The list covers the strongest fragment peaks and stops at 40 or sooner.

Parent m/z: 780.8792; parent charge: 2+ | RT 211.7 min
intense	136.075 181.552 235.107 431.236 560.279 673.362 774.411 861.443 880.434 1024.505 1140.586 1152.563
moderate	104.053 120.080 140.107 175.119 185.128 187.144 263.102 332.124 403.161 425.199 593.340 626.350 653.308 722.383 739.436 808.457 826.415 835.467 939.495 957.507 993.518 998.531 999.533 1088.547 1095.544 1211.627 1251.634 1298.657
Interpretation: DFSAFINLVEFCR
Reliability: near certain
Competing matches: n/a
Molecular formula: C72H105N17O20S
Calculated monoisotopic mass: 1559.7442 Da
Share of listed intensity explained: 27%
Cleavages seen: 8 of 12
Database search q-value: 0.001
From protein: DNA-dependent protein kinase catalytic subunit (PRKDC, P78527)
Order not shown by the fragments: D1-F2, N7-L8, V9-E10, F11-C12
Labelled peaks: 880.434 y7, 1140.586 y9, 235.107 a2, 993.518 y8, 175.119 y1, 120.080 imm F, 332.124 b3-H2O, 403.161 b4-H2O, 653.308 y5, 1211.627 y10, 1298.657 y11, 263.102 b2, 425.199 y3

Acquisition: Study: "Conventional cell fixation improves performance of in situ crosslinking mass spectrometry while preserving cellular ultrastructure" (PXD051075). Species listed for the study: Escherichia coli and Homo sapiens. Conditions of this sample: strain: A549; material: cells; treatment: 4% formaldehyde fixation; dose: 1 mM labeling reagent; time: 30 min labeling; medium: Ham's F-12K with 10% FBS. Digestion: trypsin. Instrument and fragmentation method: Orbitrap Eclipse, HCD.